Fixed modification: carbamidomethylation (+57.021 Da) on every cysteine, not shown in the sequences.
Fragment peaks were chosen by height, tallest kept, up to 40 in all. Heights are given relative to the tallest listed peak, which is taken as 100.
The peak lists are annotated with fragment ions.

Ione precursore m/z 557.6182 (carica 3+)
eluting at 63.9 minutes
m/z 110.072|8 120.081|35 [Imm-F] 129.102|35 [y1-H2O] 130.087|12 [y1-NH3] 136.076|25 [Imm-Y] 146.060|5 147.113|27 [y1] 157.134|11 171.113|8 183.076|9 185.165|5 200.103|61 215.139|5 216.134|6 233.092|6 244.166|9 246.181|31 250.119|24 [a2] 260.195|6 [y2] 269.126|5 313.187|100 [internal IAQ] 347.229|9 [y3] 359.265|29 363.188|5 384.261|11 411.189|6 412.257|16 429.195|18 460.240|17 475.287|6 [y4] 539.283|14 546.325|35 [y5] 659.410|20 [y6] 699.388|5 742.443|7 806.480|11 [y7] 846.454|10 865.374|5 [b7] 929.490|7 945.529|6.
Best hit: NYSKDQEFIAQSIK
Reliability: 99%
Next best: -
Modifications: none | Monoisotopic mass: 1669.8312 Da | Mass error: +1.0 ppm | Matched intensity: 52% | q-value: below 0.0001 | Observed mass: 1669.833 Da | Order not fixed by the main ion series: N1-E7

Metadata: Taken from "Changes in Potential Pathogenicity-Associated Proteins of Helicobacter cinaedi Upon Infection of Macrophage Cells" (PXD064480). The sample was sourced from Helicobacter cinaedi CCUG 18818 = ATCC BAA-847. Recorded for this sample: strain: ATCC BAA-847. Peptides were generated by digestion with trypsin. Note that the instrument was Q Exactive HF.